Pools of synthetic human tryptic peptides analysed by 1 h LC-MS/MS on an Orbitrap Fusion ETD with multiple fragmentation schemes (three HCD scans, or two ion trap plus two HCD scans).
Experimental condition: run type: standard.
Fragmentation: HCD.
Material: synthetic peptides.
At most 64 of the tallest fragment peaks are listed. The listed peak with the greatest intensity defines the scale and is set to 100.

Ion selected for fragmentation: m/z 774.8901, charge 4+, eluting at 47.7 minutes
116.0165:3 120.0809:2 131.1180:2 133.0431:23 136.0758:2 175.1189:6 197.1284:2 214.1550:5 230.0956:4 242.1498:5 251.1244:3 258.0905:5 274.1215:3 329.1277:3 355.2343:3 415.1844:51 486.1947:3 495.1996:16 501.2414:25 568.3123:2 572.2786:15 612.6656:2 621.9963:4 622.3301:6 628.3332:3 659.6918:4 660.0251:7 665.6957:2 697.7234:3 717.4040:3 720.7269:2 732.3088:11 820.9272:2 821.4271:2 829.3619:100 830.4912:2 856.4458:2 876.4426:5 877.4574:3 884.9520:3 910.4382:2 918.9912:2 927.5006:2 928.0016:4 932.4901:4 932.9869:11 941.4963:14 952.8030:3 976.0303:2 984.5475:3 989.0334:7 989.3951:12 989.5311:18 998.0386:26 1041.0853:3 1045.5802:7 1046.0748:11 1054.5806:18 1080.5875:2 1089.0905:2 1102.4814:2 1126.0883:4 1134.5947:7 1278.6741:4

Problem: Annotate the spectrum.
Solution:
y1 +R	175.1189
y4 +PND	501.2414
y4^2	251.1244
y5 +A	572.2786
y6 +C[Carbamidomethyl]	732.3088
y7 +P	829.3619
y7^2	415.1844
y8 +C[Carbamidomethyl]	989.3951
y8^2	495.1996
y9 +L	1102.4814
b2 +QL	242.1498
b3 +L	355.2343
b11	1278.6741
b15^2	856.4458
b16^2 +G	884.9520
b17^2 +L	941.4963
b18^2 +L	998.0386
b18^3	665.6957
b19^2 +L	1054.5806
b20^2 +C[Carbamidomethyl]	1134.5947
y8-18^2	486.1947
b16-17^2	876.4426
b17-18^2	932.4901
b17-17^2	932.9869
b18-18^2	989.0334
b19-18^2	1045.5802
b19-17^2	1046.0748
b20-17^2	1126.0883
a2	214.1550
int. C[Carbamidomethyl]P-28	230.0956
int. C[Carbamidomethyl]P	258.0905
int. LC[Carbamidomethyl]	274.1215
int. PC[Carbamidomethyl]A	329.1277
imm. F	120.0809
imm. C(cam)	133.0431

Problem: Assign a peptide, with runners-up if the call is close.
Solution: QLLTFFEKAAEPHAQGLLLC[Carbamidomethyl]PC[Carbamidomethyl]APNDR (99%)

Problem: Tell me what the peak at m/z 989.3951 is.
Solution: m/z 989.3951 is labelled y8, which refers to the last 8 residues (CPCAPNDR), charge 1+.

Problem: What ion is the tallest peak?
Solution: At m/z 829.3619: y7, corresponding to the last 7 residues (PCAPNDR), charge 1+.

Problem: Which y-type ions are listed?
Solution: y1, y4, y5, y6, y7, y8 and y9.